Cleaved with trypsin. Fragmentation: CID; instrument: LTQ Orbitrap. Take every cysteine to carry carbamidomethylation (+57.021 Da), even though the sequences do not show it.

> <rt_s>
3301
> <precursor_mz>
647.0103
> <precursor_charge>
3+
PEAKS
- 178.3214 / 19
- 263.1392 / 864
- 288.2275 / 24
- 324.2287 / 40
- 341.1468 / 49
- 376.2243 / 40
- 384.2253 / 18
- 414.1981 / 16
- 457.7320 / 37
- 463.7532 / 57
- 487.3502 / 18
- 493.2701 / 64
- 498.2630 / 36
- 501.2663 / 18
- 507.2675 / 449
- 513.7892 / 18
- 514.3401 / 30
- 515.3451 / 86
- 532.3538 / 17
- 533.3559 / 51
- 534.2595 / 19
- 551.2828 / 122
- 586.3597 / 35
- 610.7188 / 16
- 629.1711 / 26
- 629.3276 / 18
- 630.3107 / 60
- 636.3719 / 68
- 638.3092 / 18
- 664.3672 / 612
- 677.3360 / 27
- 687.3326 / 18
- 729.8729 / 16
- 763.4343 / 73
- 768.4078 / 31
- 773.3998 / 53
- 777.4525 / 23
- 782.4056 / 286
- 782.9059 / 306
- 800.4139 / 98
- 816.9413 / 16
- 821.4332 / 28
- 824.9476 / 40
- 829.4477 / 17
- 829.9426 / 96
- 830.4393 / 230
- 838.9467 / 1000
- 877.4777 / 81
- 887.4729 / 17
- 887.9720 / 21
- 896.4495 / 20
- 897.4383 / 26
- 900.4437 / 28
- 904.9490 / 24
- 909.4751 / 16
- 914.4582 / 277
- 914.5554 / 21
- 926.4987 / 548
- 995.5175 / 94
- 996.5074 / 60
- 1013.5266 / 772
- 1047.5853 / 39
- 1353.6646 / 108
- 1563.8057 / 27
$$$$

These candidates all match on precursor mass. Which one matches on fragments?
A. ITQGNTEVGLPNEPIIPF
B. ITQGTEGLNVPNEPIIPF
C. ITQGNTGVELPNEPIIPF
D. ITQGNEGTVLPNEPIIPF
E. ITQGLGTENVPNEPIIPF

Pick B, ITQGTEGLNVPNEPIIPF. The matched b and y ions number 9 for A, 13 for B, 9 for C, 9 for D and 10 for E.

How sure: secure, 99%
Annotation:
263.1392 y2
376.2243 y3
586.3597 y5
829.4477 y7
926.4987 y8
501.2663 b5
630.3107 b6
687.3326 b7
800.4139 b8
914.4582 b9
1013.5266 b10
1353.6646 b13
1563.8057 b15
909.4751 y8-NH3
782.4056 b8-H2O
896.4495 b9-H2O
897.4383 b9-NH3
995.5175 b10-H2O
996.5074 b10-NH3
324.2287 int. PII
341.1468 int. PNE
384.2253 int. GLNV
414.1981 int. EGLN
551.2828 int. PNEPI
664.3672 int. PNEPII